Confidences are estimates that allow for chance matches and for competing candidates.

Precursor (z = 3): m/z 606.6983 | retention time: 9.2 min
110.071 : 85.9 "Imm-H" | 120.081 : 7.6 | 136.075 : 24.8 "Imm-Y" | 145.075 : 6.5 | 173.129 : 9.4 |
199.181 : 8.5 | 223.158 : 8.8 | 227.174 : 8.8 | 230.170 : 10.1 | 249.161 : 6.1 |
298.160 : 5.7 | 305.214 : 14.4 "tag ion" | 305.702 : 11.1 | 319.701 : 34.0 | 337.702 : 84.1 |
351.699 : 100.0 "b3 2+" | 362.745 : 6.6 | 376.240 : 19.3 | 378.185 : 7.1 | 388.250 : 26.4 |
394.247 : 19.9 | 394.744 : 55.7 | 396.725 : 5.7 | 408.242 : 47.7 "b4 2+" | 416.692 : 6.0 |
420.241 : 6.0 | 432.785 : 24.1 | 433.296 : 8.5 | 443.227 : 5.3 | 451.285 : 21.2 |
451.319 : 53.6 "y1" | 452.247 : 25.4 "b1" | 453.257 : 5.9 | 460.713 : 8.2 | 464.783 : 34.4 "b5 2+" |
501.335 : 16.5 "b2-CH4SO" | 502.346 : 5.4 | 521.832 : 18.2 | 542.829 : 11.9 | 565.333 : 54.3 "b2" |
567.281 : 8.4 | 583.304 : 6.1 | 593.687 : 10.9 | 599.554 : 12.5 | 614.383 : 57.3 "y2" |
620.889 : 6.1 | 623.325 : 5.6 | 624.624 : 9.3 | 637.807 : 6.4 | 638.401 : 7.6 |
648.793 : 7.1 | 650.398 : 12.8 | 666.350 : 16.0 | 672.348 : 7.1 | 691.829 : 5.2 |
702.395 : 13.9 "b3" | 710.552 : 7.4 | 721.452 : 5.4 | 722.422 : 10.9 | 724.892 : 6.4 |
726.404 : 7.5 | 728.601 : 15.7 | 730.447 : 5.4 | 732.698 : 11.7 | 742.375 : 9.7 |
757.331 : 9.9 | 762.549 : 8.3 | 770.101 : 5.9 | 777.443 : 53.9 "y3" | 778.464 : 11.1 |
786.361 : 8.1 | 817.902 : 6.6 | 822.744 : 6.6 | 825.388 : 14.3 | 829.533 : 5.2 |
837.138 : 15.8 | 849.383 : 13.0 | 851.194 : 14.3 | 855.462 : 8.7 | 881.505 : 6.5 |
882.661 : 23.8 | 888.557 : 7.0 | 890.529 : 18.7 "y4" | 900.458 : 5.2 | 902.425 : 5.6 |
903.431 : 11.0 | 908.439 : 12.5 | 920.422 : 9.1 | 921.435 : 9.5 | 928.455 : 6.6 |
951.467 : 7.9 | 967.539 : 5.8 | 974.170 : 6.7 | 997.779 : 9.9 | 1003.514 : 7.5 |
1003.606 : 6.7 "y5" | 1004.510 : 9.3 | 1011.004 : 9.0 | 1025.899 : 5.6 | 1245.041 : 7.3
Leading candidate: (+304.21)-M(+15.99)IHILLYYK(+304.21)
ID confidence: 0.99
Runners-up: none
Monoisotopic mass: 1817.0770 Da | Error: -2.2 ppm | Bonds covered: 8 of 8 | Species: Homo sapiens | Precursor neutral mass: 1817.073 Da | Order not shown by the fragments: none

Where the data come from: Taxon: Homo sapiens. The sample: run type: fraction series; material: spinal cord tissue; extract: high-pH reversed-phase peptide fraction; fraction: 62. enzyme=trypsin. Spectra were recorded on Orbitrap Astral using HCD fragmentation.